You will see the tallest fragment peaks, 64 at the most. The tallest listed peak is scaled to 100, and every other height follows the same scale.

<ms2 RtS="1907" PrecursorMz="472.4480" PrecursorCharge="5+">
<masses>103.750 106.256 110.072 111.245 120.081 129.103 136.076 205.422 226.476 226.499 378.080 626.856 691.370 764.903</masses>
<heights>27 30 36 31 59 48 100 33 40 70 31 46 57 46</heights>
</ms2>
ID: HSVTEYIFEAHEIIKREEK
Certainty: 0.60
Other candidates: nothing close
Measured neutral mass: 2357.204 Da
Marked peaks: imm(H) (110.07) | imm(F) (120.08) | y1-H2O (129.10) | imm(Y) (136.08) | y10²⁺ (626.86) | y11²⁺ (691.37) | y12²⁺ (764.90)

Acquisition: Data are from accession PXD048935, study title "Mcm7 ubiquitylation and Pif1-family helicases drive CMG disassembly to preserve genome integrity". Derived from Saccharomyces cerevisiae. For digestion, trypsin was used. Data acquired on Orbitrap Exploris 480.